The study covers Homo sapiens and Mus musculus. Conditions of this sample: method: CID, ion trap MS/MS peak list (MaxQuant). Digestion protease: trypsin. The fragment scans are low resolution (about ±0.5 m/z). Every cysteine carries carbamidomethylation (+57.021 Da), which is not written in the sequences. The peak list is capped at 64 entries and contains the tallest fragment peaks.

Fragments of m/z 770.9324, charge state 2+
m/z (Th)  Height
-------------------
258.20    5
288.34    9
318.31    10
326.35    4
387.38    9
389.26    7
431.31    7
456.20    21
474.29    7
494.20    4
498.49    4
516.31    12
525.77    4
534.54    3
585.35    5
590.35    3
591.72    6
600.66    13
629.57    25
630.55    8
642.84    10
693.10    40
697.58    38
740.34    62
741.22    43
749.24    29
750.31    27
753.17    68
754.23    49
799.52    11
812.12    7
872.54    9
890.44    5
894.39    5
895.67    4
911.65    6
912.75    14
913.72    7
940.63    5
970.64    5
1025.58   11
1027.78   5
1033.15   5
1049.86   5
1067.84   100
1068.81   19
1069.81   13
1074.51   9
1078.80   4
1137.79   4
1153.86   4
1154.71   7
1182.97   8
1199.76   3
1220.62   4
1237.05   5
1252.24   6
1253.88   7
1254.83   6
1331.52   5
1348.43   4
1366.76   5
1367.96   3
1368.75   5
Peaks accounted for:
mz,ion
1067.84,y9+
693.10,y12++
629.57,y5+
456.20,b4-H2O+
1068.81,y9+ isotope
912.75,b8+
516.31,y4+
1025.58,b9+
799.52,b7+
642.84,y11++
288.34,y2+
387.38,y3+
1182.97,y10+
630.55,y5+ isotope
1253.88,b11+
913.72,b8+ isotope
474.29,b4+
1154.71,b10+
1254.83,b11+ isotope
258.20,b2+
1049.86,y9-H2O+
970.64,y8+
498.49,y4-H2O+
534.54,y9++
Shortlist:
- [Carbamyl]-LTTDPDLILEVLR (favoured)
Observed mass: 1539.850 Da